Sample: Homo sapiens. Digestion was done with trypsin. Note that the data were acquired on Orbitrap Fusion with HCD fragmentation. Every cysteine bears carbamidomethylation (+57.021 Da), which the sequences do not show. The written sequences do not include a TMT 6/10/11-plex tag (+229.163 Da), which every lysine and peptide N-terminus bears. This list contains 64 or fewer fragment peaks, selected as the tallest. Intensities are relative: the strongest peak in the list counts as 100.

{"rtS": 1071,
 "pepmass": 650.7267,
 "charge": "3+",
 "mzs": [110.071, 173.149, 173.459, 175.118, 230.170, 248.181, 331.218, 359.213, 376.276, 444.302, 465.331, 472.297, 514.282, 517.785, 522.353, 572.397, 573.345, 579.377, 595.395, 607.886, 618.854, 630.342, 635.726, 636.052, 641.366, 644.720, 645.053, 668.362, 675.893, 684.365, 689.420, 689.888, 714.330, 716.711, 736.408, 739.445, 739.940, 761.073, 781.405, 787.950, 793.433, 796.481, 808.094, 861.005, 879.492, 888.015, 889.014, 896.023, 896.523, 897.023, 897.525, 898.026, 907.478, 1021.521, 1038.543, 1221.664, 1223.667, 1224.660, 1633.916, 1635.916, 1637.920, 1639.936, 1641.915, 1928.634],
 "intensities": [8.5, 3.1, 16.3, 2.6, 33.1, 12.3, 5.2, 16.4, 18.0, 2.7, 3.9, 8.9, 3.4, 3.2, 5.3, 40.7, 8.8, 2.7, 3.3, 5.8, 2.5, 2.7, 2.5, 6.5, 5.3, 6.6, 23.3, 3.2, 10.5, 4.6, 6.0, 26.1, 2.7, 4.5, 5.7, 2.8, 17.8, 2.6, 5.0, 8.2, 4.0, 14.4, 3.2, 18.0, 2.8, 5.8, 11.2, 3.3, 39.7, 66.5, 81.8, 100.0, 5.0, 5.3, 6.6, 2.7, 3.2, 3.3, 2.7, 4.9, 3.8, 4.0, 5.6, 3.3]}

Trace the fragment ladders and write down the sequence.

The neutral mass of the precursor (m/z 650.7267, 3+) is 1949.158 Da.

b ladder (N-terminus first), start = proton (1.007):
b1 359.213: +358.206 = E with the terminal +229.16
b2 472.297: +113.084 = L/I
b3 573.345: +101.048 = T
b4 736.408: +163.063 = Y
b5 793.433: +57.025 = G
b6 907.478: +114.045 = N
b7 1021.521: +114.043 = N
How far from the last b ion to MH+ minus water? 910.63 = residues not identified by this step

What the steps support is ELTYGNN[910.63]; they leave the rest open. L = Leu or Ile.

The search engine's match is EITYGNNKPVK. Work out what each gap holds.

910.63 = K(+229.16)PVK(+229.16) (calculated 910.637)
The whole peptide comes to 1949.155 Da, against 1949.158 measured.

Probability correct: 99%
Labelled peaks: 376.276 [y1]; 572.397 [y3]; 465.331 [y4^2]; 522.353 [y5^2]; 579.377 [y6^2]; 607.886 [y7^2]; 689.420 [y8^2]; 739.940 [y9^2]; 796.481 [y10^2]; 359.213 [b1]; 472.297 [b2]; 573.345 [b3]; 736.408 [b4]; 793.433 [b5]; 907.478 [b6]; 1021.521 [b7]; 689.888 [b8^2]; 787.950 [b10^2]; 331.218 [a1]; 444.302 [a2]; 644.720 [prec-H2O^3]; 645.053 [prec-NH3^3]; 230.170 [tag ion]